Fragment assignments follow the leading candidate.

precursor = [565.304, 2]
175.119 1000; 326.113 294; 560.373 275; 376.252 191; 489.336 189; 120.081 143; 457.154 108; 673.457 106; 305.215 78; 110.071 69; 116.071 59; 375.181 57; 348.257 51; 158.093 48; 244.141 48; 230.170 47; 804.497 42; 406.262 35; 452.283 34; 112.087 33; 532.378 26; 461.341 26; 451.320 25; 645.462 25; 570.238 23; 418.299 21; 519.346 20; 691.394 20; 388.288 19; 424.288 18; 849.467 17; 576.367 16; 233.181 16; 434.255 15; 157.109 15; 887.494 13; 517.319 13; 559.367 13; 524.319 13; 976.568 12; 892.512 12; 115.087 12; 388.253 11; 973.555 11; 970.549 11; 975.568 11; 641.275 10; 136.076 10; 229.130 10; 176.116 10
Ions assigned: y1 +R 175.119 | y2 +C(triox) 326.113 | y3 +M 457.154 | y4 +I 570.238 | y5 +A 641.275 | b1 +(tmtpro)-A 376.252 | b2 +L 489.336 | b3 +A 560.373 | b4 +I 673.457 | b5 +M 804.497 | y1-H2O 157.109 | y1-NH3 158.093 | a1 348.257 | a2 461.341 | a3 532.378 | a4 645.462 | imm R-NH3 112.087 | cleaved tag 305.215
Proposed peptide: (tmtpro)-ALAIMC(triox)R (0.90)
Modifications: a TMTpro tag on the N-terminus and trioxidation on C6; Calculated mass: 1128.5956 Da; Bond coverage: 6 of 6; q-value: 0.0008; Species: Homo sapiens; Order taken from the database: none

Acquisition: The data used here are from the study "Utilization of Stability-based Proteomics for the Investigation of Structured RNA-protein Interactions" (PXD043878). The origin of the sample is Homo sapiens. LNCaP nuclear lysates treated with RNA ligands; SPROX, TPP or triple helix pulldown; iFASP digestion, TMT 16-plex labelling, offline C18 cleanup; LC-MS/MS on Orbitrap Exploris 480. Proteolysis: trypsin. Recorded with HCD fragmentation (instrument: Orbitrap Exploris 480).